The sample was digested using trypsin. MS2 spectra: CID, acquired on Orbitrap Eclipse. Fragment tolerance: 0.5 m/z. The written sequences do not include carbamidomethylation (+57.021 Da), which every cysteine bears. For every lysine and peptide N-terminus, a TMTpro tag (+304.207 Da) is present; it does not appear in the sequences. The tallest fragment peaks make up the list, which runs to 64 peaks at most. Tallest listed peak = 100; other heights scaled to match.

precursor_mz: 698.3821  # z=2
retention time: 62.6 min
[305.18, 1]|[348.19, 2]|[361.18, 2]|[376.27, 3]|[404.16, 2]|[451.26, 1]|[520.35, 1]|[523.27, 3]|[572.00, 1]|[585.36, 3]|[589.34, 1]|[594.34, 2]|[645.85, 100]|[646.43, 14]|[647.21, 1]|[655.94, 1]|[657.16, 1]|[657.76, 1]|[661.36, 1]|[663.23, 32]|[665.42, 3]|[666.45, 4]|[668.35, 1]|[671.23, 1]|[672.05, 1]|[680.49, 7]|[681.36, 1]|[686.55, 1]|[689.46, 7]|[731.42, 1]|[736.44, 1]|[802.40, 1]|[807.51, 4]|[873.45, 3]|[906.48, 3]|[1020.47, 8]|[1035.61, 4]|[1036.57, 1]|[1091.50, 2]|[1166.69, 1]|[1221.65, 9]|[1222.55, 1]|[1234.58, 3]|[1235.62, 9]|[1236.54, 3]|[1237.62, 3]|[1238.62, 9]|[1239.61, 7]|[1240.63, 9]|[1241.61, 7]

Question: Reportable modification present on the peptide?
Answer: None to report.

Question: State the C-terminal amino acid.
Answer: It is arginine (R).

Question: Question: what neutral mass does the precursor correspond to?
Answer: Using (m/z − 1.00728) × 2, the mass is 1394.750 Da.

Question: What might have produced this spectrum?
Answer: AFAAAAVEADR (confidence 99%)

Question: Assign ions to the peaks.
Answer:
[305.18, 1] [unassigned]|[348.19, 2] [a(1)]|[361.18, 2] [y(3)]|[376.27, 3] [b(1)]|[404.16, 2] [unassigned]|[451.26, 1] [unassigned]|[520.35, 1] [unassigned]|[523.27, 3] [b(2)]|[572.00, 1] [unassigned]|[585.36, 3] [unassigned]|[589.34, 1] [unassigned]|[594.34, 2] [b(3)]|[645.85, 100] [unassigned]|[646.43, 14] [unassigned]|[647.21, 1] [unassigned]|[655.94, 1] [unassigned]|[657.16, 1] [unassigned]|[657.76, 1] [unassigned]|[661.36, 1] [unassigned]|[663.23, 32] [unassigned]|[665.42, 3] [b(4)]|[666.45, 4] [unassigned]|[668.35, 1] [unassigned]|[671.23, 1] [unassigned]|[672.05, 1] [unassigned]|[680.49, 7] [unassigned]|[681.36, 1] [unassigned]|[686.55, 1] [unassigned]|[689.46, 7] [p-H2O++]|[731.42, 1] [unassigned]|[736.44, 1] [b(5)]|[802.40, 1] [unassigned]|[807.51, 4] [b(6)]|[873.45, 3] [y(9)]|[906.48, 3] [b(7)]|[1020.47, 8] [y(10)]|[1035.61, 4] [b(8)]|[1036.57, 1] [b(8) isotope]|[1091.50, 2] [unassigned]|[1166.69, 1] [unassigned]|[1221.65, 9] [b(10)]|[1222.55, 1] [b(10) isotope]|[1234.58, 3] [unassigned]|[1235.62, 9] [unassigned]|[1236.54, 3] [unassigned]|[1237.62, 3] [unassigned]|[1238.62, 9] [unassigned]|[1239.61, 7] [unassigned]|[1240.63, 9] [unassigned]|[1241.61, 7] [unassigned]

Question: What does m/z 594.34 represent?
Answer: The identity of the m/z 594.34 peak is b(3): the first 3 residues (AFA), charge 1+.

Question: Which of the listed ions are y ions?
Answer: y3, y9 and y10.